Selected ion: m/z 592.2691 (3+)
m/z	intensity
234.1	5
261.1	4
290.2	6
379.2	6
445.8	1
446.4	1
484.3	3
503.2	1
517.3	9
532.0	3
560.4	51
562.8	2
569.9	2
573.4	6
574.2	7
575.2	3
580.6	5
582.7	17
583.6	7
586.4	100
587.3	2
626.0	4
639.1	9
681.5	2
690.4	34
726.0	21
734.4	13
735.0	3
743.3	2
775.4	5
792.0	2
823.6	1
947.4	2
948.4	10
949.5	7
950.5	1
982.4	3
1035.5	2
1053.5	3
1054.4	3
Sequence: QPVAEMGGDDIEKDDR (confidence 99%)
Mods: none
Formula: C71H115N21O30S
Calculated monoisotopic mass: 1773.7839 Da
Error: +0.9 ppm
Matched intensity: 69%
Bonds covered: 7 of 15
From protein: DUF3160 domain-containing protein (SAMN02745229_03167, A0A1M6BJ46)
Protein positions: 544-559
Precursor neutral mass: 1773.785 Da
Stretches of unproven order: Q1-P2, G8-D14, D15-R16
Ions assigned: y2 = 290.2, y9++ = 532.0, y10++ = 560.4, y11++ = 626.0, y12++ = 690.4, y13++ = 726.0, y13+++ = 484.3, y14+++ = 517.3, y12-H2O++ = 681.5, b4-NH3 = 379.2, b10-H2O = 982.4, b14-H2O++ = 734.4, parent-H2O+++ = 586.4

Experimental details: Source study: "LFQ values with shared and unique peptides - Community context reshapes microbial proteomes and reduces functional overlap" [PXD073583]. Synthetic consortia of gut-derived bacteria were grown as single cultures, pairwise cultures and four-member communities in YCFA medium with wheat straw fiber or fructose as the carbon source. Proteomes of cell pellets and supernatants were profiled to test how community partners, versus carbon source, shape each species' protein abundance and functional overlap. Sample conditions: medium: YCFA medium. The protease used was trypsin. Fragmentation used: CID. Low-resolution MS/MS; allow 0.5 m/z on fragment masses.